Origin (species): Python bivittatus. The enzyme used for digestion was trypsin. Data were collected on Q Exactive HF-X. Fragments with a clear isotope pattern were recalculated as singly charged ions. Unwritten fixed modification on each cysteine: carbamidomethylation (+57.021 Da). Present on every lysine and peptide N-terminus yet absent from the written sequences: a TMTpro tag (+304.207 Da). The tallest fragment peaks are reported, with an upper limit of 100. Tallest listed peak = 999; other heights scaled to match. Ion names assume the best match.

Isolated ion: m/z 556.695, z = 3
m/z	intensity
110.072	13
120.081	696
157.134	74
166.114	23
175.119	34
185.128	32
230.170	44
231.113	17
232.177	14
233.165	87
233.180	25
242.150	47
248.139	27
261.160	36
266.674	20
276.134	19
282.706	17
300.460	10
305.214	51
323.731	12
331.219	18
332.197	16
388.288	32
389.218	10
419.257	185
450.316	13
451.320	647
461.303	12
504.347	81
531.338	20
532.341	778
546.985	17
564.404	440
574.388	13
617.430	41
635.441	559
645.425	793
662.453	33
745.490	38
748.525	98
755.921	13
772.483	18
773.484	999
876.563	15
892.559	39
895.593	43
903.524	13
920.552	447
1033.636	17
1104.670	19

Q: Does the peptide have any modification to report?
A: No reportable modification.

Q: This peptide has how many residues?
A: The peptide is 9 residues long.

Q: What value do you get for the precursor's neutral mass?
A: Evaluating 3 × (m/z − 1.00728) gives 1667.063 Da.

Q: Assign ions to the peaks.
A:
451.320: y_1
564.404: y_2
282.706: y_2(2+)
635.441: y_3
748.525: y_4
895.593: y_5
419.257: b_1
532.341: b_2
645.425: b_3
773.484: b_4
920.552: b_5
1033.636: b_6
1104.670: b_7
903.524: b_5-NH3
504.347: a_2
617.430: a_3
745.490: a_4
892.559: a_5
157.134: internal IA-CO
185.128: internal IA
233.165: internal FI-CO
242.150: internal LQ
248.139: internal QF-CO
261.160: internal FI
276.134: internal QF
332.197: internal FIA
389.218: internal LQF
120.081: immonium F
305.214: cleaved tag

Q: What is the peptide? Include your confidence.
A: NILQFIAIK - very high

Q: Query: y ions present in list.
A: y1, y2, y3, y4 and y5.